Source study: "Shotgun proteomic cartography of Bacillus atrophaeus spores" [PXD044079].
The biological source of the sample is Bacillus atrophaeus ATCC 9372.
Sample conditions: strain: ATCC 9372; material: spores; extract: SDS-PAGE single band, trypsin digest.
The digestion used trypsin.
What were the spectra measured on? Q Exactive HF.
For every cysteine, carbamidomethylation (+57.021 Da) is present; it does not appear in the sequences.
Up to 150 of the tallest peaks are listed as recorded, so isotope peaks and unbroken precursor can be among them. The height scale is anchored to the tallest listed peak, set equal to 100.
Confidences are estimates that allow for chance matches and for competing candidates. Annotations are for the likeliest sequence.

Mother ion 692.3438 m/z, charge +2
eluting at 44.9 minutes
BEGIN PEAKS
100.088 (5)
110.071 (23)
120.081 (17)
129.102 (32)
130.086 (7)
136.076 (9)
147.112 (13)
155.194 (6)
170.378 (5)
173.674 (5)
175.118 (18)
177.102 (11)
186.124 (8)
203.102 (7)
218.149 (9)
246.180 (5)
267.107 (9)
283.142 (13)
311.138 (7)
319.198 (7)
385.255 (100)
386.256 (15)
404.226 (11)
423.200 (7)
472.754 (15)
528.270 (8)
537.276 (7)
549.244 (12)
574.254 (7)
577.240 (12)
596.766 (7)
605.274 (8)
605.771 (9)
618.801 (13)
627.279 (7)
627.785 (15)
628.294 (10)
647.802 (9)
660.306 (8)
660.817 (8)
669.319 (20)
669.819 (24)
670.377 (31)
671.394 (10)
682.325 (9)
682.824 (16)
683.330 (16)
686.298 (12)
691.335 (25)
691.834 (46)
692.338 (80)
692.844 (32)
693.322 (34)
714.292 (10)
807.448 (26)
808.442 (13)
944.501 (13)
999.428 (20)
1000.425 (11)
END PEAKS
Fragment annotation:
110.071  Imm-H
120.081  Imm-F
136.076  Imm-Y
175.118  y1
267.107  int. EH
283.142  a2
311.138  b2
385.255  y3
386.256  y3 iso1
404.226  y7++
423.200  int. HGLD
472.754  y8++
528.270  y9-H2O++
537.276  y9++
549.244  a4
577.240  b4
618.801  y10++
670.377  y6
686.298  a5
692.338  precursor++
692.844  precursor++ iso1
714.292  b5
807.448  y7
944.501  y8
999.428  b8
1000.425  b8 iso1
Possible sequences:
1) FYEHHGLDPIR (prob. 0.99)
Modifications: none | Theoretical neutral mass: 1382.6731 Da | Backbone bonds with an ion: 7 of 10 | Protein's organism: Bacillus atrophaeus | Stretches of unproven order: G6-D8, P9-I10